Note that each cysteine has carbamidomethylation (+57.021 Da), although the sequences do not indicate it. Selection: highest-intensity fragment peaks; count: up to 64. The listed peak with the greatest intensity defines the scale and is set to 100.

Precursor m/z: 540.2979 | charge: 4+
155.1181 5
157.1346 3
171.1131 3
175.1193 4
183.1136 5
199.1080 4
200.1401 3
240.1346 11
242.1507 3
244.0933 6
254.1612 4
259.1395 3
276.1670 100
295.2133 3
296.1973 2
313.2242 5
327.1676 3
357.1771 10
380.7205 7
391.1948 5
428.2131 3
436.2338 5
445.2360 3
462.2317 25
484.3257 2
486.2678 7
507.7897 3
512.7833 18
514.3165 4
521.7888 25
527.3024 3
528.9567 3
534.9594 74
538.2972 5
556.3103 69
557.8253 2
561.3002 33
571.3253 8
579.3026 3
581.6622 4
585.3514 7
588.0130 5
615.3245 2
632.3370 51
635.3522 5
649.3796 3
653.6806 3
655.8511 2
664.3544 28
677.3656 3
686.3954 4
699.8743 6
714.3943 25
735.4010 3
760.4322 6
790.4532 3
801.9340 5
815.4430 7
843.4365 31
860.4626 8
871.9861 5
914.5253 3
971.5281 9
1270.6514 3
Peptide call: KAIQDPRLFAEEKAVADTR (prob. 0.99)
Mods: none; Theoretical neutral mass: 2157.1542 Da; Protein match: Polymeric immunoglobulin receptor (PIGR, P01833); Residues whose order the peaks leave open: Q4-D5, P6-E11
Fragment matches:
171.1131 int(AV)
175.1193 y1
183.1136 b2-17
200.1401 b2
242.1507 int(IQ)
244.0933 int(QD)
254.1612 int(PR)
259.1395 y2-17
276.1670 y2
295.2133 b3-18
296.1973 b3-17
313.2242 b3
357.1771 int(IQD)
380.7205 y7^2+
391.1948 y3
428.2131 int(AIQD)
436.2338 y8-18^2+
462.2317 y4
514.3165 int(PRLF)
534.9594 y14^3+
538.2972 b5-18
556.3103 b5
561.3002 y5
585.3514 int(PRLFA)
632.3370 y6
635.3522 b11^2+
653.6806 y17^3+
677.3656 y18^3+
699.8743 b12^2+
714.3943 int(PRLFAE)
760.4322 y7
801.9340 y14^2+

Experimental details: Origin (species): Homo sapiens. Fragmentation mode: HCD.